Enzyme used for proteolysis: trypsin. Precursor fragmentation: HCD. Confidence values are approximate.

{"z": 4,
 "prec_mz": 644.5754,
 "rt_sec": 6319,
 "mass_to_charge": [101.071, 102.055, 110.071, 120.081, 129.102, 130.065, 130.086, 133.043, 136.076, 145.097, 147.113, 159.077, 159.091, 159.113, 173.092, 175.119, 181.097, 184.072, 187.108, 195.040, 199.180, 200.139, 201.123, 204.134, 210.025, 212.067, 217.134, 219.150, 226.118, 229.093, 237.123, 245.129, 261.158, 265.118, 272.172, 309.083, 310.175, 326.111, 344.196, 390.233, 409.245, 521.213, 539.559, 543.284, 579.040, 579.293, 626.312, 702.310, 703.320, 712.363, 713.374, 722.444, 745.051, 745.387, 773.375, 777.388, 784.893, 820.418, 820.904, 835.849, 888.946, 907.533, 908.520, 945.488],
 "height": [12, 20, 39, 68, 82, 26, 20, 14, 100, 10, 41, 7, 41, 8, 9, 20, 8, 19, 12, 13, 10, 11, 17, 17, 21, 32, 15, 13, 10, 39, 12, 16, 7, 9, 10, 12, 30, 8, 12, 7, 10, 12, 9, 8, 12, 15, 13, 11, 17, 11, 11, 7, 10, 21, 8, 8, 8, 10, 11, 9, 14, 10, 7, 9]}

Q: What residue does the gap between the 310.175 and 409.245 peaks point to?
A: A residue mass of 99.068, that of valine (V), matches the observed gap of 99.070.

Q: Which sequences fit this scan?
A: NNNPFVIHASDSDKEANSLLVYK - 99%

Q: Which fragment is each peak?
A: 136.076 is imm. Y; 129.102 is y_1-H2O; 120.081 is imm. F; 147.113 is y_1; 229.093 is b_2; 110.071 is imm. H; 212.067 is b_2-NH3; 310.175 is y_2; 745.387 is y_20³⁺ isotope; 130.086 is y_1-NH3; 102.055 is imm. E; 888.946 is y_16²⁺; 344.196 is int(PFV); 409.245 is y_3; 820.418 is y_15²⁺; 745.051 is y_20³⁺; 907.533 is y_8; 945.488 is y_17²⁺; 784.893 is y_14²⁺; 326.111 is b_3-NH3; 722.444 is y_6